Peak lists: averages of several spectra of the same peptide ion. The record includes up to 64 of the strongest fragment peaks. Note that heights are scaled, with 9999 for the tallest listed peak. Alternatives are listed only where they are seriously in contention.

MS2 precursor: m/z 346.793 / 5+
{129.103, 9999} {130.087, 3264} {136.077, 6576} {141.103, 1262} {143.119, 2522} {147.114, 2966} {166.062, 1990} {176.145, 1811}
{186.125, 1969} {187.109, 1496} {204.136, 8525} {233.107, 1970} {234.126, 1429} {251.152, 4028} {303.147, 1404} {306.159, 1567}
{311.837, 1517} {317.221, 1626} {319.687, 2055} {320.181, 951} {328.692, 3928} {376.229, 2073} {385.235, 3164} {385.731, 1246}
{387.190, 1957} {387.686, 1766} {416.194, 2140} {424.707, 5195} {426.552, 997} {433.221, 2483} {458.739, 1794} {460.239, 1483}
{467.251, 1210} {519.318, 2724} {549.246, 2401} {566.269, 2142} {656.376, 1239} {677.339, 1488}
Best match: YRNDKNGIIHTTIGK, 99%
Modified residues: none; Monoisotopic mass: 1728.9271 Da; Share of listed intensity explained: 72%; Backbone bonds with an ion: 9 of 14
Assigned peaks: y1-H2O+ 129.103; y1-NH3+ 130.087; immonium Y 136.077; y1+ 147.114; y2-H2O+ 186.125; y2-NH3+ 187.109; y2+ 204.136; internal IH 251.152; b2-NH3+ 303.147; y3+ 317.221; y6-H2O++ 319.687; y6++ 328.692; y7-H2O++ 376.229; y7++ 385.235; y7++ isotope 385.731; b6-H2O++ 387.190; b6-NH3++ 387.686; b7++ 424.707; y5+ 519.318; b4+ 549.246; y6+ 656.376; b5+ 677.339

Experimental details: The material is from Escherichia coli. Fragmentation | HCD.